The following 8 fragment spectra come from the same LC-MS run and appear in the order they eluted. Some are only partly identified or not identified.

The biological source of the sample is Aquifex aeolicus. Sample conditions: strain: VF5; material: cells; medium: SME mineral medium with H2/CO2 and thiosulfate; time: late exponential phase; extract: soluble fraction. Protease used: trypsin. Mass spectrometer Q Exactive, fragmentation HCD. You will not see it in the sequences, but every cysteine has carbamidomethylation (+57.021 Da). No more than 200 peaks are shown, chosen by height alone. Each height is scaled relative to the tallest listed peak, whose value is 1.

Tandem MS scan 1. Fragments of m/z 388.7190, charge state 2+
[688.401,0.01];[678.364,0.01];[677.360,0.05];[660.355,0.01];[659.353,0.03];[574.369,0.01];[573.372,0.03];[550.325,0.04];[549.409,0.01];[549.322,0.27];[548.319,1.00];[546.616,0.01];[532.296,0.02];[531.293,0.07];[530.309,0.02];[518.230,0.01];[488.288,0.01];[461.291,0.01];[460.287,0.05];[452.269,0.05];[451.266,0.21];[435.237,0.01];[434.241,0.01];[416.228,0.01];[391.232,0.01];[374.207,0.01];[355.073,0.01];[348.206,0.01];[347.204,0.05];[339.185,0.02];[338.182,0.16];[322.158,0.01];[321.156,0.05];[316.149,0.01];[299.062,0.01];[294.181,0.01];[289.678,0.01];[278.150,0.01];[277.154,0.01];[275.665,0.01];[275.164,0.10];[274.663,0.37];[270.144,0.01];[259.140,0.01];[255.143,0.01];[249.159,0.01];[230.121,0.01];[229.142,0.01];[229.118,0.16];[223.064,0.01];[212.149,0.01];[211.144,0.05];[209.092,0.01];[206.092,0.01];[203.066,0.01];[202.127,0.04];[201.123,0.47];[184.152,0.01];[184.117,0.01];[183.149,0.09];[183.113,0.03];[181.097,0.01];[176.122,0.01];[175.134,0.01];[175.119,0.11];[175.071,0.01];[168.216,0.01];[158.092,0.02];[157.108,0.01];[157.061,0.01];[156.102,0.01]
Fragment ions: none made
Matches: unassigned

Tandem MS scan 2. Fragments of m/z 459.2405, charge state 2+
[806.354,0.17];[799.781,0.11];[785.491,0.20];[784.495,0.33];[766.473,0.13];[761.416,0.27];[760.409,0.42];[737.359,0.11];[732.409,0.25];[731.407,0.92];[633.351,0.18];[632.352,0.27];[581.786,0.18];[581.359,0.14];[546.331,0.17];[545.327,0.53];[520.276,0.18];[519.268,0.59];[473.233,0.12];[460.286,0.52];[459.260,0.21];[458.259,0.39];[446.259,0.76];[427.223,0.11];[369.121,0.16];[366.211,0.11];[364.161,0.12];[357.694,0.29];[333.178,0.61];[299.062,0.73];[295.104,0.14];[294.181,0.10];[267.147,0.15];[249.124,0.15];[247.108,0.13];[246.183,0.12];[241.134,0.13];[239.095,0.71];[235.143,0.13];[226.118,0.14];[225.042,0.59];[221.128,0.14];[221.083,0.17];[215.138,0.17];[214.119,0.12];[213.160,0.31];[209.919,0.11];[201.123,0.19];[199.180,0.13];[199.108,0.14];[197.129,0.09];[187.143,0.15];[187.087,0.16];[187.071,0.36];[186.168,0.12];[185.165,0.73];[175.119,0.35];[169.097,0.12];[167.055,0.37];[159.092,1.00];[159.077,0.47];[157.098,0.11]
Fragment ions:
ion	m/z
y3	333.18
y4	446.26
y5	545.33
y6	731.41
y6++	366.21
b2	187.07
y6-NH3++	357.69
a2	159.08
immonium W	159.09
y5 M+1	546.33
y6 M+1	732.41
Matches:
- GEWVLGEK	0.65

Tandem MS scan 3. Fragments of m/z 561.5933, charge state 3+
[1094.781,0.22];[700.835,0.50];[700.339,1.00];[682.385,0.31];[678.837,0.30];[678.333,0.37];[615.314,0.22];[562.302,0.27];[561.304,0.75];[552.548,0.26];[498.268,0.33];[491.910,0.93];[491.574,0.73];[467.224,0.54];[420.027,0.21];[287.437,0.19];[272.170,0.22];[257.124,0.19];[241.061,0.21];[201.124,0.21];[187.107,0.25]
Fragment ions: none made
Matches: unassigned

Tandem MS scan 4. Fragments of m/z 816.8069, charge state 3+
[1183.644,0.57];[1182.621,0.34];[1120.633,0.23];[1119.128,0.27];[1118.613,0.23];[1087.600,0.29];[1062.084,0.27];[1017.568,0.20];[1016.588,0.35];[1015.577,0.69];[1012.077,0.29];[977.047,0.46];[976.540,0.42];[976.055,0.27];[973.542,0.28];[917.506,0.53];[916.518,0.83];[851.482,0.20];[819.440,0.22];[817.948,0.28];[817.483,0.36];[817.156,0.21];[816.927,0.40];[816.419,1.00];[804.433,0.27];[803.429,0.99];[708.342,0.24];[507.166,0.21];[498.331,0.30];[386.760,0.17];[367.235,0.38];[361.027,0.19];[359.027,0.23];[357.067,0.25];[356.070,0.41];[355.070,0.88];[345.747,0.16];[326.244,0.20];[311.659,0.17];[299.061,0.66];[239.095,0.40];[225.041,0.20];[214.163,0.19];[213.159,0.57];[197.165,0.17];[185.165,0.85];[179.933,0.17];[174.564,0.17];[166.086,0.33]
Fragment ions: none made
Matches: unidentified

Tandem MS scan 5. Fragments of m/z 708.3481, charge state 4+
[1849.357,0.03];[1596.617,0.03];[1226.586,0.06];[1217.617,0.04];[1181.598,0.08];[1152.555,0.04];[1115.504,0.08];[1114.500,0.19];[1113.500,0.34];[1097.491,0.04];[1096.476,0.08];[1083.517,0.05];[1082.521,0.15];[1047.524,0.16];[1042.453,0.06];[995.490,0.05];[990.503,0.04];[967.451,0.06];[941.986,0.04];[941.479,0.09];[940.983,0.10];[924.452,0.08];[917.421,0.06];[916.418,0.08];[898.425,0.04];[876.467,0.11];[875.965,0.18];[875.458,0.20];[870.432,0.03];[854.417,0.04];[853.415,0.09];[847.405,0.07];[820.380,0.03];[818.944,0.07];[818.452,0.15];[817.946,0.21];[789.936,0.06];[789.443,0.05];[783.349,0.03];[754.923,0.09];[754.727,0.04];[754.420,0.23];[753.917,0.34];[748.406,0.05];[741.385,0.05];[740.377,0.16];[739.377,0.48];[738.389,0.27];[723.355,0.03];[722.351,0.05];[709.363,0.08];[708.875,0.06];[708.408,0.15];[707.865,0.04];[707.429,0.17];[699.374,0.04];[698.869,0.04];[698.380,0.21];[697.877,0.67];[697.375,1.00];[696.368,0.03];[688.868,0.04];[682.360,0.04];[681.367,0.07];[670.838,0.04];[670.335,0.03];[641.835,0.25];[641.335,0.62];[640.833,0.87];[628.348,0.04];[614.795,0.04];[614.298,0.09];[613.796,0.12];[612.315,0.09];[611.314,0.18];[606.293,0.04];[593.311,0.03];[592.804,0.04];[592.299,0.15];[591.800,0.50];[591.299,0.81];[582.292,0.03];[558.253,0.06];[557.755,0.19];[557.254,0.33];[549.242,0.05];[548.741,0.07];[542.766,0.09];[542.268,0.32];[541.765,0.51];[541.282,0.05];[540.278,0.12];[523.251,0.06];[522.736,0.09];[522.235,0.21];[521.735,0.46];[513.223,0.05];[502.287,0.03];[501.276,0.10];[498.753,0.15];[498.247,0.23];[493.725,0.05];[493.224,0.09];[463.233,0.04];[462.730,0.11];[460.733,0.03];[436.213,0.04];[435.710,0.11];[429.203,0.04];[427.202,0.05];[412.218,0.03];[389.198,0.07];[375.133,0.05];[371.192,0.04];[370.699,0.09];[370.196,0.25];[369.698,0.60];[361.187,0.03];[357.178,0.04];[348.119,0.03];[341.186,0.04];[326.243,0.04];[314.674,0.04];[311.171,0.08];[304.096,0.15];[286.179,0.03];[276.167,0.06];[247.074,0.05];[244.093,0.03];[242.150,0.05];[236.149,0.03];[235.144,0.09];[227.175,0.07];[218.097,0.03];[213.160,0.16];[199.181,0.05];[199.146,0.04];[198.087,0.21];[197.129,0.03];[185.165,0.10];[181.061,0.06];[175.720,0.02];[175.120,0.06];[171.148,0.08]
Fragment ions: none made
Matches: not identified

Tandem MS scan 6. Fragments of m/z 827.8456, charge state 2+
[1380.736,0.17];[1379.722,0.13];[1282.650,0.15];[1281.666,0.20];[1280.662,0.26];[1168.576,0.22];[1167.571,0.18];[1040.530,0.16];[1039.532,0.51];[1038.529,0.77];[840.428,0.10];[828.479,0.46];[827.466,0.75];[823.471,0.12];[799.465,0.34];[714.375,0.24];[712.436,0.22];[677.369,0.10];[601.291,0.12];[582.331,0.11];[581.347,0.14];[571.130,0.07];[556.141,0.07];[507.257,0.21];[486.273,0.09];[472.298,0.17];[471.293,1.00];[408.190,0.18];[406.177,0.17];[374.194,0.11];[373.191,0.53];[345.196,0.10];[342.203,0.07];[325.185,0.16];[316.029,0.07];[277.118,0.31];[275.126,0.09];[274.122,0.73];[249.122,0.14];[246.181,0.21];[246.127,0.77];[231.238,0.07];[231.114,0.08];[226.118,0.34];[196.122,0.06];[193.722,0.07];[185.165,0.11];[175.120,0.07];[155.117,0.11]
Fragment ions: none made
Matches: no reliable match
A peptide near this m/z would explain some peaks: CIVLEPTYGLVCTK, charge 2, m/z 826.92; its peaks: b2 274.12, b3 373.19, y3 408.19, b4 486.27, y4 507.26, y6 677.37, y7 840.43, y9 1038.53, y10 1167.57, y11 1280.66, y12 1379.72

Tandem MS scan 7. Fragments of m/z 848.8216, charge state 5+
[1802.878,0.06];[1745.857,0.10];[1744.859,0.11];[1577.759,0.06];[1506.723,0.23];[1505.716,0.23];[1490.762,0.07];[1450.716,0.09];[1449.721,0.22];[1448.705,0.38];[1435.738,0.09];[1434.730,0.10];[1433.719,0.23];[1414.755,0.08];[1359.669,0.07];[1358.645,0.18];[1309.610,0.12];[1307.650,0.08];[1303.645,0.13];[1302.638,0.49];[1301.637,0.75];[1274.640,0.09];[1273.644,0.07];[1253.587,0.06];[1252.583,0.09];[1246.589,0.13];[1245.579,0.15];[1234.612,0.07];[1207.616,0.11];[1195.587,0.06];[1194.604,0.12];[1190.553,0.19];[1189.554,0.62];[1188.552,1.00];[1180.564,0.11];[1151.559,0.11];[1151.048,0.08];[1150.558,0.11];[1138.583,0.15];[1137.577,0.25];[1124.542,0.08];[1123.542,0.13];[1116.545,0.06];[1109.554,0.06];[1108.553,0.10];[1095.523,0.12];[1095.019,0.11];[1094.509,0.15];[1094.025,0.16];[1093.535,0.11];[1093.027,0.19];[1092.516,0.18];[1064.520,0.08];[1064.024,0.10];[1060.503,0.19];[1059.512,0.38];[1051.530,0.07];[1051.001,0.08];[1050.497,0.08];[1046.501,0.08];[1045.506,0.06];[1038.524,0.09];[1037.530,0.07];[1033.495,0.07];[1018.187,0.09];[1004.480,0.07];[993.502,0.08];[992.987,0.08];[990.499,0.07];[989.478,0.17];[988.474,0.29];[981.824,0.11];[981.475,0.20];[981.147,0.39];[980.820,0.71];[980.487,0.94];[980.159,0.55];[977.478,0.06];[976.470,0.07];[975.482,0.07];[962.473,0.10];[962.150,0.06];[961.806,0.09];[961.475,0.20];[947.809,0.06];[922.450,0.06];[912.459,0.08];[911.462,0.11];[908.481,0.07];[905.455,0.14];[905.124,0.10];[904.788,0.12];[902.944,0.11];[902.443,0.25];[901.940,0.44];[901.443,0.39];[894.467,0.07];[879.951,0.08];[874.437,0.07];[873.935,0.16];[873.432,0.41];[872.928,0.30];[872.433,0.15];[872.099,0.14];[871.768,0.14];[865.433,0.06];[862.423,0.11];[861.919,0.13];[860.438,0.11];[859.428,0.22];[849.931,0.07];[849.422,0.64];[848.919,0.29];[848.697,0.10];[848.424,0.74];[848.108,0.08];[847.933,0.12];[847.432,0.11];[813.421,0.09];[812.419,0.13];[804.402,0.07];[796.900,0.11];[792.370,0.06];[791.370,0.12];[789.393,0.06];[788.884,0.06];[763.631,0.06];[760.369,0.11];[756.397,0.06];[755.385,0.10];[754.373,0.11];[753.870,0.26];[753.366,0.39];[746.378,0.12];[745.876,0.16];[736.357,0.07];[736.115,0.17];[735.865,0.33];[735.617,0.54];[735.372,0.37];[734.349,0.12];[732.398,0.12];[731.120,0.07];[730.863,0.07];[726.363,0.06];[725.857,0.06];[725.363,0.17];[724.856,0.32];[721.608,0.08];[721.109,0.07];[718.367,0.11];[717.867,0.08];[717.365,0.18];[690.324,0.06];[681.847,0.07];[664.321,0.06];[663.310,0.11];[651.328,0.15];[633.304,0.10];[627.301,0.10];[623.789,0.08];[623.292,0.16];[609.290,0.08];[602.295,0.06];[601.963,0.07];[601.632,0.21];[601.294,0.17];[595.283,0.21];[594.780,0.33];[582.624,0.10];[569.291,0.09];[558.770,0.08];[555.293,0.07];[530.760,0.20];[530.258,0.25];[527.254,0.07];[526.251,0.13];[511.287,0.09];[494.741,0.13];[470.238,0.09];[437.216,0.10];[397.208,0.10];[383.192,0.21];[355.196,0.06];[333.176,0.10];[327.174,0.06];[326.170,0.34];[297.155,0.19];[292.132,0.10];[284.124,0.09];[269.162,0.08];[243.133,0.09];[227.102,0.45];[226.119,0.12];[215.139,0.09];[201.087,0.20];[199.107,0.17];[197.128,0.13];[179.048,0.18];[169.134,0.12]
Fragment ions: none made
Matches: not identified

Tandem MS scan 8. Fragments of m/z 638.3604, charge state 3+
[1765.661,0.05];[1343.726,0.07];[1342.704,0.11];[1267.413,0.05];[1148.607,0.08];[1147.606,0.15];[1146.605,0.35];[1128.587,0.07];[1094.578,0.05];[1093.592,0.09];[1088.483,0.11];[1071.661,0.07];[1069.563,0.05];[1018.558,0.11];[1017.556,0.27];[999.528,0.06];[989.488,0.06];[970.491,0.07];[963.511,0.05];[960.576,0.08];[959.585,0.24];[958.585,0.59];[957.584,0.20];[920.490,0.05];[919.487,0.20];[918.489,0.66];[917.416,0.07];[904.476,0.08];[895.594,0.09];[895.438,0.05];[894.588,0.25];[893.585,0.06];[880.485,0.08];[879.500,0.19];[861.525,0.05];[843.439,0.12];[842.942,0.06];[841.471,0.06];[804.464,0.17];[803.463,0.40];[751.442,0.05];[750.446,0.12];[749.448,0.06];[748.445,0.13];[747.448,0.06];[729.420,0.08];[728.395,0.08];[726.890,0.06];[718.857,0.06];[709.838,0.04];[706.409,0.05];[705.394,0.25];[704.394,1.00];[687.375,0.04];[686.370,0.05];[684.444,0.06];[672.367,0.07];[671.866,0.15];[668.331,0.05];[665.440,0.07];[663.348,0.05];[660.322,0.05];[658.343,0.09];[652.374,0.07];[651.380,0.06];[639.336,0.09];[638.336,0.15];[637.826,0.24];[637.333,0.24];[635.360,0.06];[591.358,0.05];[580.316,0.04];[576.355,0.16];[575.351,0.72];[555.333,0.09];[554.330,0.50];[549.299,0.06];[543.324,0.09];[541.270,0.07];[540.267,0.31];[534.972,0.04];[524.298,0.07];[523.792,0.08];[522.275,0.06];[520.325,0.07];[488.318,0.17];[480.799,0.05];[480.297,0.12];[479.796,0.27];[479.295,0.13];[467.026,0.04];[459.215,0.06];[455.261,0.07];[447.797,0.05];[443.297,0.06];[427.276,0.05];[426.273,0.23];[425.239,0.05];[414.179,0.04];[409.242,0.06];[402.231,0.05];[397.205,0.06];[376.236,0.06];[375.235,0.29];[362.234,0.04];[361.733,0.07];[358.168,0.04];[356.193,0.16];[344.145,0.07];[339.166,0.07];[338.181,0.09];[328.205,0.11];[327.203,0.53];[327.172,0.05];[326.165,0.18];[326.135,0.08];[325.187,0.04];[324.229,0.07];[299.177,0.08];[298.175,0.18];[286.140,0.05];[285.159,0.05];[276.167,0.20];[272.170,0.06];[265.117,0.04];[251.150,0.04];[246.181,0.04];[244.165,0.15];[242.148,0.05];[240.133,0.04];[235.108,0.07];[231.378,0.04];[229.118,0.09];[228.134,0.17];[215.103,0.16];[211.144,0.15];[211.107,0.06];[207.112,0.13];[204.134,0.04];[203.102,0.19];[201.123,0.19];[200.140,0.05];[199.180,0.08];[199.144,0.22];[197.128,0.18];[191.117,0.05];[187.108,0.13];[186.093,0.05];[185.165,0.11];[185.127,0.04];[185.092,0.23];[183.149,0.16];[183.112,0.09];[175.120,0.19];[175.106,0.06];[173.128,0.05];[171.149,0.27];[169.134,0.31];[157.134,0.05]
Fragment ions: none made
Matches: none found